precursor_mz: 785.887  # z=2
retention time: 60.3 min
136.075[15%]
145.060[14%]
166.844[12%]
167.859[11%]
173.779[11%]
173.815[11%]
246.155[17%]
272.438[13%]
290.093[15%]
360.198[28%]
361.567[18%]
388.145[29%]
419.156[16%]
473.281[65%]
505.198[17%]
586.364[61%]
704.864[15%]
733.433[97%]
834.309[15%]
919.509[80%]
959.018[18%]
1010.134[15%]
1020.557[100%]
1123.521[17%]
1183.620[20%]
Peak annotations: {"y2 +AR": 246.16, "y3 +N": 360.20, "y4 +L": 473.28, "y5 +I": 586.36, "y6 +F": 733.43, "y7 +W": 919.51, "y8 +T": 1020.56, "y9 +Y": 1183.62, "b2 +SG": 145.06, "b4 +QD": 388.15, "imm(Y)": 136.08}
Putative peptide: SGQDYTWFILNAR
P(correct): 99%
Mods: none | Calculated mass: 1569.7576 Da | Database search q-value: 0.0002 | Protein's organism: Mycolicibacterium smegmatis | Order not fixed by the main ion series: S1-G2, Q3-D4, A12-R13

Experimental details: Organism: Mycolicibacterium smegmatis. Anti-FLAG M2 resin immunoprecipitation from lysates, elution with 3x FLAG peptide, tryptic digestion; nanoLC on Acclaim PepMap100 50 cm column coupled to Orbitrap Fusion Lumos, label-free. Conditions of this sample: material: cells; genotype: CarD-FLAG; treatment: anhydrotetracycline induction; dose: 1 ng/mL anhydrotetracycline; time: stationary phase (24 h); medium: Middlebrook 7H9 with 0.2% glycerol and 0.05% Tween 80; extract: anti-FLAG immunoprecipitation eluate. enzyme=trypsin. The instrument was Orbitrap Fusion Lumos, and the fragmentation method was HCD.